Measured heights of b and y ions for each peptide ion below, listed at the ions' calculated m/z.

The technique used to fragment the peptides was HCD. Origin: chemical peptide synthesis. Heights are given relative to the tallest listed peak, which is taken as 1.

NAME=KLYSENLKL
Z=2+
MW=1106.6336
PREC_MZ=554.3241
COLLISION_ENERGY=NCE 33
m/e | relative abundance | Ion
:--- | :--- | :---
132.102 | 0.177 | y(1)
242.186 | 0.378 | b(2)
260.197 | 0.666 | y(2)
373.281 | 0.077 | y(3)
405.250 | 0.139 | b(3)
487.324 | 0.088 | y(4)
488.777 | 0.075 | b(8)^2+
621.324 | 0.173 | b(5)
703.398 | 0.193 | y(6)
735.367 | 0.393 | b(6)
848.451 | 0.738 | b(7)
866.462 | 1.000 | y(7)
979.546 | 0.504 | y(8)

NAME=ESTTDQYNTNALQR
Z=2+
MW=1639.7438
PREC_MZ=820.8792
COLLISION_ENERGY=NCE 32
m/e | relative abundance | Ion
:--- | :--- | :---
175.119 | 0.298 | y(1)
217.082 | 0.136 | b(2)
303.178 | 0.418 | y(2)
318.130 | 0.105 | b(3)
416.262 | 0.373 | y(3)
419.177 | 0.022 | b(4)
487.299 | 0.311 | y(4)
534.204 | 0.046 | b(5)
554.281 | 0.038 | y(9)^2+
601.342 | 0.357 | y(5)
662.263 | 0.028 | b(6)
702.389 | 0.519 | y(6)
816.432 | 1.000 | y(7)
825.326 | 0.033 | b(7)
979.496 | 0.855 | y(8)
1107.554 | 0.449 | y(9)
1222.581 | 0.448 | y(10)
1323.629 | 0.177 | y(11)
1424.676 | 0.034 | y(12)

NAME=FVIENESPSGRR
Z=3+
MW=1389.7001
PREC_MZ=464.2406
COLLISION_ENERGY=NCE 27
m/e | relative abundance | Ion
:--- | :--- | :---
175.119 | 0.013 | y(1)
247.144 | 0.096 | b(2)
286.667 | 0.006 | y(5)^2+
330.183 | 0.036 | y(6)^2+
360.228 | 0.005 | b(3)
388.242 | 0.001 | y(3)
394.704 | 0.009 | y(7)^2+
451.726 | 0.111 | y(8)^2+
475.274 | 0.001 | y(4)
489.271 | 0.002 | b(4)
516.247 | 0.229 | y(9)^2+
572.789 | 1.000 | y(10)^2+
622.323 | 0.133 | y(11)^2+
659.358 | 0.007 | y(6)
788.401 | 0.001 | y(7)
902.444 | 0.002 | y(8)
1031.486 | 0.001 | y(9)

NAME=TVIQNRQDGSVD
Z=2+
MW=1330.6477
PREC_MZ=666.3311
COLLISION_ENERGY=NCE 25
m/e | relative abundance | Ion
:--- | :--- | :---
134.045 | 0.021 | y(1)
201.123 | 0.847 | b(2)
233.113 | 0.418 | y(2)
314.207 | 0.191 | b(3)
320.145 | 0.049 | y(3)
377.167 | 0.053 | y(4)
442.266 | 0.112 | b(4)
492.194 | 0.119 | y(5)
506.762 | 0.099 | b(9)^2+
509.731 | 0.100 | y(9)^2+
550.278 | 0.371 | b(10)^2+
566.273 | 0.826 | y(10)^2+
599.812 | 0.200 | b(11)^2+
620.252 | 0.054 | y(6)
712.410 | 0.159 | b(6)
776.353 | 0.177 | y(7)
840.469 | 0.245 | b(7)
890.396 | 0.495 | y(8)
955.496 | 0.198 | b(8)
1012.517 | 0.182 | b(9)
1018.455 | 0.728 | y(9)
1099.549 | 0.588 | b(10)
1131.539 | 1.000 | y(10)

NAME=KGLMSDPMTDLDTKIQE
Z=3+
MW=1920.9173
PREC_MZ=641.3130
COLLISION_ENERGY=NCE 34
m/e | relative abundance | Ion
:--- | :--- | :---
148.060 | 0.476 | y(1)
186.124 | 0.026 | b(2)
276.119 | 0.138 | y(2)
299.208 | 0.063 | b(3)
316.657 | 0.017 | b(6)^2+
365.184 | 0.165 | b(7)^2+
389.203 | 0.068 | y(3)
423.732 | 0.017 | y(7)^2+
430.248 | 0.134 | b(4)
481.228 | 0.041 | b(9)^2+
517.298 | 0.208 | y(4)
538.741 | 0.013 | b(10)^2+
597.290 | 0.027 | y(10)^2+
618.346 | 0.284 | y(5)
632.307 | 1.000 | b(6)
729.360 | 0.292 | b(7)
733.373 | 0.387 | y(6)
767.368 | 0.018 | b(14)^2+
823.910 | 0.042 | b(15)^2+
846.457 | 0.100 | y(7)
860.400 | 0.323 | b(8)
887.939 | 0.013 | b(16)^2+
961.484 | 0.115 | y(8)
1062.531 | 0.070 | y(9)
1076.475 | 0.248 | b(10)
1189.559 | 0.011 | b(11)
1304.586 | 0.016 | b(12)

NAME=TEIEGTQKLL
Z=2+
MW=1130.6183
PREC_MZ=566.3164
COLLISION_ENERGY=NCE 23
m/e | relative abundance | Ion
:--- | :--- | :---
132.102 | 0.134 | y(1)
231.098 | 1.000 | b(2)
245.186 | 0.153 | y(2)
344.182 | 0.249 | b(3)
373.281 | 0.083 | y(3)
394.729 | 0.006 | y(7)^2+
444.227 | 0.275 | b(8)^2+
451.271 | 0.259 | y(8)^2+
473.224 | 0.167 | b(4)
500.769 | 0.281 | b(9)^2+
501.340 | 0.044 | y(4)
515.793 | 0.021 | y(9)^2+
530.246 | 0.026 | b(5)
602.387 | 0.061 | y(5)
631.293 | 0.037 | b(6)
659.409 | 0.389 | y(6)
759.352 | 0.114 | b(7)
788.451 | 0.441 | y(7)
887.447 | 0.284 | b(8)
901.535 | 0.539 | y(8)
1000.531 | 0.169 | b(9)
1030.578 | 0.013 | y(9)

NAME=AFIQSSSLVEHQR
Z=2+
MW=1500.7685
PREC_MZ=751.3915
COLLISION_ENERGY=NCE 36
m/e | relative abundance | Ion
:--- | :--- | :---
175.119 | 0.151 | y(1)
219.113 | 0.650 | b(2)
303.178 | 0.120 | y(2)
332.197 | 0.124 | b(3)
391.219 | 0.017 | y(6)^2+
434.735 | 0.026 | y(7)^2+
440.236 | 0.274 | y(3)
460.255 | 0.017 | b(4)
478.251 | 0.018 | y(8)^2+
521.767 | 0.029 | y(9)^2+
547.287 | 0.018 | b(5)
569.279 | 0.261 | y(4)
585.797 | 0.024 | y(10)^2+
642.339 | 0.019 | y(11)^2+
668.347 | 0.245 | y(5)
781.432 | 0.172 | y(6)
868.464 | 0.262 | y(7)
955.496 | 0.433 | y(8)
1042.528 | 1.000 | y(9)
1170.586 | 0.475 | y(10)
1283.670 | 0.114 | y(11)

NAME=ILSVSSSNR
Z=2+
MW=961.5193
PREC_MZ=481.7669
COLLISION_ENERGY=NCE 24
m/e | relative abundance | Ion
:--- | :--- | :---
175.119 | 0.004 | y(1)
227.175 | 0.287 | b(2)
289.162 | 0.003 | y(2)
314.207 | 0.061 | b(3)
368.683 | 0.012 | y(7)^2+
376.194 | 0.024 | y(3)
413.276 | 0.004 | b(4)
425.225 | 0.030 | y(8)^2+
463.226 | 0.059 | y(4)
500.308 | 0.003 | b(5)
550.258 | 0.270 | y(5)
649.326 | 0.105 | y(6)
736.358 | 1.000 | y(7)
849.442 | 0.109 | y(8)

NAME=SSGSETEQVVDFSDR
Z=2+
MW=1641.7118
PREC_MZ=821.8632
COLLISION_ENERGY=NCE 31
m/e | relative abundance | Ion
:--- | :--- | :---
175.071 | 0.159 | b(2)
175.119 | 0.376 | y(1)
232.093 | 0.079 | b(3)
290.146 | 0.084 | y(2)
319.125 | 0.083 | b(4)
377.178 | 0.284 | y(3)
448.167 | 0.080 | b(5)
524.246 | 0.721 | y(4)
549.215 | 0.048 | b(6)
639.273 | 0.846 | y(5)
678.258 | 0.068 | b(7)
738.342 | 1.000 | y(6)
806.316 | 0.070 | b(8)
837.410 | 0.780 | y(7)
905.385 | 0.058 | b(9)
965.469 | 0.627 | y(8)
1094.511 | 0.595 | y(9)
1195.559 | 0.729 | y(10)
1324.602 | 0.224 | y(11)
1411.634 | 0.069 | y(12)
1468.655 | 0.103 | y(13)

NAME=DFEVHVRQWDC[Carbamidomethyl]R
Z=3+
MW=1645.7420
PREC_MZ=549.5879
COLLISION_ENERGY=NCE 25
m/e | relative abundance | Ion
:--- | :--- | :---
175.119 | 0.015 | y(1)
263.103 | 0.187 | b(2)
335.150 | 0.304 | y(2)
392.145 | 0.183 | b(3)
442.225 | 0.019 | b(7)^2+
450.177 | 0.012 | y(3)
460.711 | 0.109 | y(6)^2+
491.214 | 0.019 | b(4)
506.254 | 0.031 | b(8)^2+
510.246 | 0.165 | y(7)^2+
578.775 | 0.642 | y(8)^2+
599.294 | 0.015 | b(9)^2+
628.309 | 0.591 | y(9)^2+
656.807 | 0.307 | b(10)^2+
692.831 | 1.000 | y(10)^2+
764.314 | 0.016 | y(5)

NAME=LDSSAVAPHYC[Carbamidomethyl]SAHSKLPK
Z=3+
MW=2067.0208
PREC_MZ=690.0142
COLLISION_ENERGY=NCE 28
m/e | relative abundance | Ion
:--- | :--- | :---
147.113 | 0.081 | y(1)
229.118 | 0.660 | b(2)
244.166 | 0.307 | y(2)
316.150 | 0.144 | b(3)
474.219 | 0.060 | b(5)
644.325 | 0.348 | b(7)
664.332 | 0.156 | y(11)^2+
712.859 | 0.883 | y(12)^2+
748.377 | 0.605 | y(13)^2+
797.912 | 0.682 | y(14)^2+
833.430 | 0.476 | y(15)^2+
856.396 | 0.116 | b(16)^2+
876.946 | 0.322 | y(16)^2+
920.462 | 1.000 | y(17)^2+
977.976 | 0.535 | y(18)^2+
1424.710 | 0.076 | y(12)

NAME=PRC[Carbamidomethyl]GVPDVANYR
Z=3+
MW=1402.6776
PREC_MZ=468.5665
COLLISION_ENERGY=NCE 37
m/e | relative abundance | Ion
:--- | :--- | :---
175.119 | 0.336 | y(1)
207.600 | 0.039 | b(3)^2+
236.110 | 0.133 | b(4)^2+
254.161 | 0.253 | b(2)
285.644 | 0.028 | b(5)^2+
334.171 | 0.023 | b(6)^2+
338.182 | 0.159 | y(2)
391.684 | 0.053 | b(7)^2+
414.192 | 0.075 | b(3)
417.709 | 0.094 | y(7)^2+
452.225 | 0.371 | y(3)
471.213 | 0.914 | b(4)
523.262 | 1.000 | y(4)
570.282 | 0.801 | b(5)
622.331 | 0.963 | y(5)
667.334 | 0.007 | b(6)
737.358 | 0.838 | y(6)
782.361 | 0.474 | b(7)
834.410 | 0.393 | y(7)
881.430 | 0.016 | b(8)

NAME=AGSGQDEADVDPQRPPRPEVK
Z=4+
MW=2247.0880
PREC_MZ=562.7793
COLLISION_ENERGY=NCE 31
m/e | relative abundance | Ion
:--- | :--- | :---
129.066 | 0.203 | b(2)
147.113 | 0.133 | y(1)
216.098 | 0.116 | b(3)
246.181 | 0.206 | y(2)
273.119 | 0.065 | b(4)
401.178 | 0.050 | b(5)
401.903 | 0.458 | y(10)^3+
440.246 | 0.025 | y(11)^3+
473.269 | 0.170 | y(12)^3+
511.611 | 0.101 | y(13)^3+
516.205 | 0.047 | b(6)
535.290 | 0.177 | y(14)^3+
578.304 | 0.040 | y(15)^3+
602.352 | 1.000 | y(10)^2+
616.646 | 0.240 | y(16)^3+
659.333 | 0.119 | y(17)^3+
659.865 | 0.303 | y(11)^2+
678.340 | 0.181 | y(18)^3+
701.335 | 0.062 | b(20)^3+
707.350 | 0.097 | y(19)^3+
709.399 | 0.257 | y(12)^2+
726.358 | 0.072 | y(20)^3+
766.913 | 0.436 | y(13)^2+
802.431 | 0.541 | y(14)^2+
822.483 | 0.051 | y(7)
831.312 | 0.044 | b(9)
866.952 | 0.171 | y(15)^2+
924.466 | 0.326 | y(16)^2+